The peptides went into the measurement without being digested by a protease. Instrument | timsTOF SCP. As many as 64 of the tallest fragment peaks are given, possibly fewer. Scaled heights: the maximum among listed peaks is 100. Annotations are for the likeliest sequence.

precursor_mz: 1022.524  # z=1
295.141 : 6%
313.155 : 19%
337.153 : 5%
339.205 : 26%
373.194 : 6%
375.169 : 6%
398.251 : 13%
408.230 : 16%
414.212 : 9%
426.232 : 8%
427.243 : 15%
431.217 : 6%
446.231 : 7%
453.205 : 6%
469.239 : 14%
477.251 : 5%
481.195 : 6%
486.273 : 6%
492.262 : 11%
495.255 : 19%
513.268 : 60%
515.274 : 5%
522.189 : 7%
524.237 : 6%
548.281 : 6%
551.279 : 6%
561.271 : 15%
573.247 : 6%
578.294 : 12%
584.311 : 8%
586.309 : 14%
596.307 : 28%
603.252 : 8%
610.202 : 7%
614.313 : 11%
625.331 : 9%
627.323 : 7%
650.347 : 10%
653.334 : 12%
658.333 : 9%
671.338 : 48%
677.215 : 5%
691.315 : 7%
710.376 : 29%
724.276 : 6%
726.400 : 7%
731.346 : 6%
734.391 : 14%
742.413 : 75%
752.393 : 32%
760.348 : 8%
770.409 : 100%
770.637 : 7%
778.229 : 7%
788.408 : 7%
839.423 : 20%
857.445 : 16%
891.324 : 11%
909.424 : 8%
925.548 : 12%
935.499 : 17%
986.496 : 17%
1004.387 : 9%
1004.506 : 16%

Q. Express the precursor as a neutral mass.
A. Neutral mass: 1021.517 Da; formula: (m/z − 1.00728) × 1.

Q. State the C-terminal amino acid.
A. Phenylalanine, F.

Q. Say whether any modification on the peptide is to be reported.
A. No, none.

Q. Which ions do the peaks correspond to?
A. 313.155: b_3; 339.205: internal PQL; 426.232: b_4; 492.262: y_5-H2O; 495.255: b_5-H2O; 513.268: b_5; 584.311: internal PQLSTG; 596.307: b_6-H2O; 614.313: b_6; 653.334: b_7-H2O; 671.338: b_7; 710.376: y_7; 742.413: a_8; 752.393: b_8-H2O; 770.409: b_8; 839.423: b_9-H2O; 857.445: b_9; 935.499: y_9; 1004.506: precursor-H2O

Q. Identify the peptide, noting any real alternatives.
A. SPQLSTGVSF
Chance of being right: 0.99